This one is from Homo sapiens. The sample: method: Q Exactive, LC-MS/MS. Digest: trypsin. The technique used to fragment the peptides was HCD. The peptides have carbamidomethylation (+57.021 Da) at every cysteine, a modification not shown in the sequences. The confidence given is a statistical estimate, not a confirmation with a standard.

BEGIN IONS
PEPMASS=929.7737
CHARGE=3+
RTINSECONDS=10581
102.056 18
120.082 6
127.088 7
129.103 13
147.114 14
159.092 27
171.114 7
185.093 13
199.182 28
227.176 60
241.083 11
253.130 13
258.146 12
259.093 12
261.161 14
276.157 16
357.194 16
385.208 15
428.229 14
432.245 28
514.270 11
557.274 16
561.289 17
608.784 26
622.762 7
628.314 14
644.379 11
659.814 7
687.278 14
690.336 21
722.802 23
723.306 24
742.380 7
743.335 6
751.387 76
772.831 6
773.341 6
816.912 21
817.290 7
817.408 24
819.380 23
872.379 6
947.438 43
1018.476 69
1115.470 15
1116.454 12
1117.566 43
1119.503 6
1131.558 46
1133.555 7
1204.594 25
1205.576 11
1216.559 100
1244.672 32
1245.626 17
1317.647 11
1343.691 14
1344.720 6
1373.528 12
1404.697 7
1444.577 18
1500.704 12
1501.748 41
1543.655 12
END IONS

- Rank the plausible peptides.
  VAWAEADENEEEAVILAQEEEGVEK (0.99)

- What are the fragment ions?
  147.11 y_1; 276.16 y_2; 432.25 y_4; 561.29 y_5; 690.34 y_6; 819.38 y_7; 947.44 y_8; 1018.48 y_9; 1131.56 y_10; 1343.69 y_12; 171.11 b_2; 357.19 b_3; 428.23 b_4; 557.27 b_5; 628.31 b_6; 743.34 b_7; 872.38 b_8; 1115.47 b_10; 1444.58 b_13; 1543.66 b_14; 129.10 y_1-H2O; 258.15 y_2-H2O; 102.06 Imm-E; 159.09 Imm-W

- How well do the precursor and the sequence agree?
  Calc. m/z 929.7663, error +8.0 ppm.